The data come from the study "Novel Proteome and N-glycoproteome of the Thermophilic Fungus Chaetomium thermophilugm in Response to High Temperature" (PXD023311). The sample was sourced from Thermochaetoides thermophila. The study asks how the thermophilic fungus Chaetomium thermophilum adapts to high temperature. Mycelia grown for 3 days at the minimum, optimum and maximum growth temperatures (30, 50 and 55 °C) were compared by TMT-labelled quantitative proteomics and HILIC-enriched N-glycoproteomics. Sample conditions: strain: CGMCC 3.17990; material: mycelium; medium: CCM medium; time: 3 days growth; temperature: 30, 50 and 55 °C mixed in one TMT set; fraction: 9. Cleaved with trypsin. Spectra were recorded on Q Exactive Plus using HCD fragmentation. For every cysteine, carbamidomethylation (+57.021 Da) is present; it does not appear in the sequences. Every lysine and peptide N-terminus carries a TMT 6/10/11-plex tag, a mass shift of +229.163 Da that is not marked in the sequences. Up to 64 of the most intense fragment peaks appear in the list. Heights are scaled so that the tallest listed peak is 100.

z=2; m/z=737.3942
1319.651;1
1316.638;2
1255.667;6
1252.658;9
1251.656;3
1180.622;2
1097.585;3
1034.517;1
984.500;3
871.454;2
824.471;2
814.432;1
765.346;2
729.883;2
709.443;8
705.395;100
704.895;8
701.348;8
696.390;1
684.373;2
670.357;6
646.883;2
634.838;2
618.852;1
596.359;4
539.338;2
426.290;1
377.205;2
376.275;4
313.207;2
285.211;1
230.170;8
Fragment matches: 230.170 = tag ion | 376.275 = y1 | 377.205 = b1 | 426.290 = b2-CH4SO | 539.338 = y2 | 596.359 = y3 | 701.348 = b4-CH4SO | 705.395 = prec-CH4SO²⁺ | 709.443 = y4 | 765.346 = b4 | 814.432 = b5-CH4SO | 824.471 = y5 | 871.454 = b6-CH4SO | 984.500 = y6 | 1034.517 = b7-CH4SO | 1097.585 = y7
Plausible peptides:
1) M(+15.99)LCDLGYK | 0.90
Modifications: oxidation on M1; Theoretical neutral mass: 1472.7773 Da; Bonds covered: 7 of 7; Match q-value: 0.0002; Taxon: Chaetomium thermophilum; Neutral mass: 1472.774 Da; Residues whose order the peaks leave open: none